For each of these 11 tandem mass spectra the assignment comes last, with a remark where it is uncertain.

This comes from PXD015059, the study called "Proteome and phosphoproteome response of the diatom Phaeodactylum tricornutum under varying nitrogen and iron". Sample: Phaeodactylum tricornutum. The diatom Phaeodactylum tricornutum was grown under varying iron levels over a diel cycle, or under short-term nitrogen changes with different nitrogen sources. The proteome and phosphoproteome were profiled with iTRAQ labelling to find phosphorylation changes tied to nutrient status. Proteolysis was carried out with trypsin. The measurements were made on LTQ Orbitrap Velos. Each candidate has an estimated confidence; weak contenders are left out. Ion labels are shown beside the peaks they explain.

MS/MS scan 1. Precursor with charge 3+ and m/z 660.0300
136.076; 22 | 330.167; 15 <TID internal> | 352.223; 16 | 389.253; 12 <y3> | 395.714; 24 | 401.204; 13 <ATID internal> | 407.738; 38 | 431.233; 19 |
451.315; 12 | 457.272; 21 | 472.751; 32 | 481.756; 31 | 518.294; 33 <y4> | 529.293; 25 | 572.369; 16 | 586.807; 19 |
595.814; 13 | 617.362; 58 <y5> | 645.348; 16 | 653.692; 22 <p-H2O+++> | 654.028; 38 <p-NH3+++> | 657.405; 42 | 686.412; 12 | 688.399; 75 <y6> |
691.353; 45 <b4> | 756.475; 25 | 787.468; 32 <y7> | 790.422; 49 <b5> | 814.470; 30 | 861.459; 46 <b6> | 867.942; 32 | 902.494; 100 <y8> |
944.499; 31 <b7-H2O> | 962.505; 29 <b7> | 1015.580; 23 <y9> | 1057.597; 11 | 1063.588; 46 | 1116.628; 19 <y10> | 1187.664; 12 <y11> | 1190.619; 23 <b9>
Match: [+304.2054]-EAEGVATIDVAVETLR picked at isotope +1 (confidence 0.99)

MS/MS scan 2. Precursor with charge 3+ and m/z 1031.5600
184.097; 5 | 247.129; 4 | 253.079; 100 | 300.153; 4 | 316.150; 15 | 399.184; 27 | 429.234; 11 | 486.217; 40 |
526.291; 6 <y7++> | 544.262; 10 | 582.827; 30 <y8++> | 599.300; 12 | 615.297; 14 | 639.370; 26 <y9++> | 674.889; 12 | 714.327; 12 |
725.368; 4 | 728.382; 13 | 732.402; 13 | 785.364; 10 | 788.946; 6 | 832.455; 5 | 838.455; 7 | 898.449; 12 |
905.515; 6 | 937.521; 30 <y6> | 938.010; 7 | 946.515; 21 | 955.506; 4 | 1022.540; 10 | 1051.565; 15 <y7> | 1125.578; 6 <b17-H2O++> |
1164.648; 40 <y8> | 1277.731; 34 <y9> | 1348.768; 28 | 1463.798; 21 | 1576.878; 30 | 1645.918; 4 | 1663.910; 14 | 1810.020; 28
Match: [+304.2054]-LLTFDDRTGDVFELLNNAEATK[+304.2054] picked at isotope +2 (confidence 0.25); else anything else (confidence 0.75)

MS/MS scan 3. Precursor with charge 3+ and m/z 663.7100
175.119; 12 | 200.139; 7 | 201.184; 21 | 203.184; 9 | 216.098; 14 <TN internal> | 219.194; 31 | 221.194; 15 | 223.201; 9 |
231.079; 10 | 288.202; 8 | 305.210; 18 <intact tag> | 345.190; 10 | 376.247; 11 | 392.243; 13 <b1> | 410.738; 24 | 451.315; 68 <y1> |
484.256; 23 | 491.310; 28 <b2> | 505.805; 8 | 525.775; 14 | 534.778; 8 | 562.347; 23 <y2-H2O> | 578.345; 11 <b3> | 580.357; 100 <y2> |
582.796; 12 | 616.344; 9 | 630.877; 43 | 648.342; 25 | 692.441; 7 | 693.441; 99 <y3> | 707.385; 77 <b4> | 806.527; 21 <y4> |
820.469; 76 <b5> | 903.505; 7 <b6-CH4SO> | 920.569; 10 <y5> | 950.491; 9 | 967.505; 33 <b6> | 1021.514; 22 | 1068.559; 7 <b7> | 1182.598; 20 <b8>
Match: [+304.2054]-SVSELM[+15.9949]TNIIEK[+304.2054] picked at isotope +1 (confidence 0.99)

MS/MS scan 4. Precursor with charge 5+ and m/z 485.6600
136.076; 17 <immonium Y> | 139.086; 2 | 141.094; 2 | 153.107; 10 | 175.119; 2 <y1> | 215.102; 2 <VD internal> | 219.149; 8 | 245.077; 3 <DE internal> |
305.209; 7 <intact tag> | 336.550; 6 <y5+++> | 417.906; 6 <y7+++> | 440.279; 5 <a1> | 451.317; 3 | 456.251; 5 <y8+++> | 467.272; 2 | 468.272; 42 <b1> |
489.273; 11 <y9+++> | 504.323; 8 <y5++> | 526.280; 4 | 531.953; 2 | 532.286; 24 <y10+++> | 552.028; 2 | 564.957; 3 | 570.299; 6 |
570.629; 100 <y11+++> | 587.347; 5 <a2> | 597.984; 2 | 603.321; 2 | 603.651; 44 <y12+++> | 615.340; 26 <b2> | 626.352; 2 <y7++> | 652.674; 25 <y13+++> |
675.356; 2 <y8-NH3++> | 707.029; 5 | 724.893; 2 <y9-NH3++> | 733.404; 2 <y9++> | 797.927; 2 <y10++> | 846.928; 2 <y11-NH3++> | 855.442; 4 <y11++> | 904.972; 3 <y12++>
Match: [+304.2054]-YFVDEVDEDK[+304.2054]RPFR picked at isotope +1 (confidence 0.99)

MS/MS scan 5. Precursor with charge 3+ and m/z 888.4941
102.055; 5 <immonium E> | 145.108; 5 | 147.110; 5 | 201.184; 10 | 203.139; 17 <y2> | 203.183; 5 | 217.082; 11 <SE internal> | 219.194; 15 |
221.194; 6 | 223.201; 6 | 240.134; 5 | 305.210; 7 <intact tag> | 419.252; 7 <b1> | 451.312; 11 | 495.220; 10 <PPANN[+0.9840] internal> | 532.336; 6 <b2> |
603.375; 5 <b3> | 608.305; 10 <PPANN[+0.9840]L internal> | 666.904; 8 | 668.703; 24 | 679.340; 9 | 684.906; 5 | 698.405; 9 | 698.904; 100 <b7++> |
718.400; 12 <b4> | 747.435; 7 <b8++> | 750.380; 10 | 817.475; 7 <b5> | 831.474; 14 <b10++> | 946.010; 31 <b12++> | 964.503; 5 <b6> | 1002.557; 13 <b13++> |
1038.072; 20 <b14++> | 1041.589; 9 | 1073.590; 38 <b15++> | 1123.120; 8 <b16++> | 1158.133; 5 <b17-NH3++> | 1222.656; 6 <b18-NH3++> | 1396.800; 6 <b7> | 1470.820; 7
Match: [+304.2054]-NIADVM[+15.9949]K[+304.2054]PPANN[+0.9840]LAAVSEIA (confidence 0.50); else [+304.2054]-NIADVM[+15.9949]K[+304.2054]PPAN[+0.9840]NLAAVSEIA (confidence 0.45)
The doubt is over which residue is modified.

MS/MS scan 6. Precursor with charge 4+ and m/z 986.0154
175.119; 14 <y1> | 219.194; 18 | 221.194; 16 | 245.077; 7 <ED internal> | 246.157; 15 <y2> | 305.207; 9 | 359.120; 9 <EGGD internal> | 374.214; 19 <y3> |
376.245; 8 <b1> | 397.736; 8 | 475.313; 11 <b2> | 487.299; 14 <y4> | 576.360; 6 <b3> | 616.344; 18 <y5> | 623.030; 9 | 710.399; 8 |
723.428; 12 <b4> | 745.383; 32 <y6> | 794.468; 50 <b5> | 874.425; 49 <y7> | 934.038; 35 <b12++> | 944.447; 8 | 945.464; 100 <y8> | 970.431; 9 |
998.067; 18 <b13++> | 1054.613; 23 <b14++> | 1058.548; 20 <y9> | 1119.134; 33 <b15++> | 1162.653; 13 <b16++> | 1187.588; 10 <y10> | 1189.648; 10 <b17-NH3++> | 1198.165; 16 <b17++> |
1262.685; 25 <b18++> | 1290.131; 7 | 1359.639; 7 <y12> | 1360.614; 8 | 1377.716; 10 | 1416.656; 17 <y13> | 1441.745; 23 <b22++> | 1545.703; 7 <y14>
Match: [+304.2054]-AVTFAPVEDSLK[+304.2054]QLESAEGGDEIAEEELQAR picked at isotope +1 (confidence 0.99)

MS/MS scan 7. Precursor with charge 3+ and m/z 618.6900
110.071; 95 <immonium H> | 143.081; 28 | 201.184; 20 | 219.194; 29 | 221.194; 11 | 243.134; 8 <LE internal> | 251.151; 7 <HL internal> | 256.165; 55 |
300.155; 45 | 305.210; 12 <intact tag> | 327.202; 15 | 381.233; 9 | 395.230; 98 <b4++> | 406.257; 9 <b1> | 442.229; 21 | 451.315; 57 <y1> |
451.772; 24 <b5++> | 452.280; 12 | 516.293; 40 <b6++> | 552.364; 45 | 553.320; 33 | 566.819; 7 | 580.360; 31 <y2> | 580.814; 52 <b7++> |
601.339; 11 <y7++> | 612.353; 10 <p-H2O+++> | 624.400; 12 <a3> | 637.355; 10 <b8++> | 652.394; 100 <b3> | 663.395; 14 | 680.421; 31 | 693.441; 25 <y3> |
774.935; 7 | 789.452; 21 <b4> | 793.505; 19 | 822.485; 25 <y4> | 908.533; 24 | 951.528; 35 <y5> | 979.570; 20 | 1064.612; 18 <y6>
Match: [+304.2054]-TFVHLEELEK[+304.2054] picked at isotope +1 (confidence 0.99)

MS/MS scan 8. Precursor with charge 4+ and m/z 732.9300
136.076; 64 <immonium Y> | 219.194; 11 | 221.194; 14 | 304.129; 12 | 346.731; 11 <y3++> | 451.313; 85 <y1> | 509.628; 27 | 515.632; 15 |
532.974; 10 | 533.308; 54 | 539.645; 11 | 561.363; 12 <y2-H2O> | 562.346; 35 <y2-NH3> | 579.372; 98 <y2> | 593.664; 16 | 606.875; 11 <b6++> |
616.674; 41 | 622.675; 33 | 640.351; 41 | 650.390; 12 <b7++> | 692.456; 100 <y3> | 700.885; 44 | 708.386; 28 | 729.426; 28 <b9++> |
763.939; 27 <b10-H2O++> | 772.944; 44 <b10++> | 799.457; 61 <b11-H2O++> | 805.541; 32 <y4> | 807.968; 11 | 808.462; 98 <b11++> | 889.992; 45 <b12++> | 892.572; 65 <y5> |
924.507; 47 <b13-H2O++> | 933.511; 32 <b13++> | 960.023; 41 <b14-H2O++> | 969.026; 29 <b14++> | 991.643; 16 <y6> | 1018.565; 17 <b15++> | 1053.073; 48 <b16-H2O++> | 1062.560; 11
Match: [+304.2054]-K[+304.2054]GYLAASSASAYSAVSLLQK[+304.2054] picked at isotope +1 (confidence 0.99)

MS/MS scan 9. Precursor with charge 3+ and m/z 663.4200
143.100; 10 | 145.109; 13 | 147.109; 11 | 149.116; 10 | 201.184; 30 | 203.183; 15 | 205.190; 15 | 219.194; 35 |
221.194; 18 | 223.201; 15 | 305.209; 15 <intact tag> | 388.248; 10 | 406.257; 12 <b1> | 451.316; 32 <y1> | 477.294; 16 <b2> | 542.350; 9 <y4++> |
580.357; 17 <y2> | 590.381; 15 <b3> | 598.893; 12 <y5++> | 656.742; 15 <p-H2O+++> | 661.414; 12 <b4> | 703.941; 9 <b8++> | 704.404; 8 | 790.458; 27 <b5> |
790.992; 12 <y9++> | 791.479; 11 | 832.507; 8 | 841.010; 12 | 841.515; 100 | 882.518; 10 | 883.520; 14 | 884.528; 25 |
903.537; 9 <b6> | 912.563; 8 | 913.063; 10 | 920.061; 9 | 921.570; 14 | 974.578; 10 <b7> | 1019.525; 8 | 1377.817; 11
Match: [+304.2054]-TALAEIAK[+304.2054]EK[+304.2054] picked at isotope +2 (confidence 0.99)

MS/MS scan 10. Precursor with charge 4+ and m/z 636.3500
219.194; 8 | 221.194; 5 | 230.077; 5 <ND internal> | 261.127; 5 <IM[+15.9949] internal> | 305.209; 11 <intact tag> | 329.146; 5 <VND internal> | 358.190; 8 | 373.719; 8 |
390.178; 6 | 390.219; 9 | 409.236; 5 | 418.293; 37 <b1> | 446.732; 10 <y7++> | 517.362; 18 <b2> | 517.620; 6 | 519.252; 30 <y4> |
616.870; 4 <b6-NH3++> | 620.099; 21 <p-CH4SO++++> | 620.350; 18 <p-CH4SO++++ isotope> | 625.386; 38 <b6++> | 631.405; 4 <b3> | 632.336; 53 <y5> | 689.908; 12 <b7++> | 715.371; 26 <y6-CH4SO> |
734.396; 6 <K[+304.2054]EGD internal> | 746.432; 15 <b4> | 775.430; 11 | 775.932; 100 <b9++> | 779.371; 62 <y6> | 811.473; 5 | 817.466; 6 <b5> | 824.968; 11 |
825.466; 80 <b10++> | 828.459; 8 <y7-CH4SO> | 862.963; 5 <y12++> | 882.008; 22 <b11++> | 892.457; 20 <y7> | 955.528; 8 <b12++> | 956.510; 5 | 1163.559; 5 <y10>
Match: [+304.2054]-IVNDAK[+304.2054]EGDVIM[+15.9949]LENTR picked at isotope +1 (confidence 0.99)

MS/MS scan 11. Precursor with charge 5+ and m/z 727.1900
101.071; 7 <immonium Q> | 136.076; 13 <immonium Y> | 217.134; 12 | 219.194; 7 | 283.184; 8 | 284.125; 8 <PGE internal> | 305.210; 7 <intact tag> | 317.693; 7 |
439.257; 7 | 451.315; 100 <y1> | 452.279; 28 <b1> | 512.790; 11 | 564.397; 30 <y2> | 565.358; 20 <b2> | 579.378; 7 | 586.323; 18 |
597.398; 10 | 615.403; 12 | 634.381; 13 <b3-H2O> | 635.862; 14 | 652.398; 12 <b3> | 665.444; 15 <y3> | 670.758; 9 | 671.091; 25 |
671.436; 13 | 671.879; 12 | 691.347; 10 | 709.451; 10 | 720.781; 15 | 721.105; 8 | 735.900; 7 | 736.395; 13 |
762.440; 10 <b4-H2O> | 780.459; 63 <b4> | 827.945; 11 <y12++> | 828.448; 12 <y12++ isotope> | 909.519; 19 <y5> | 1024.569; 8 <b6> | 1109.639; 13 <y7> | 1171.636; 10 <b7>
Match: [+304.2054]-FLSQPFFVAEIFTGSPGEYVSLEDTIK[+304.2054] picked at isotope +2 (confidence 0.90)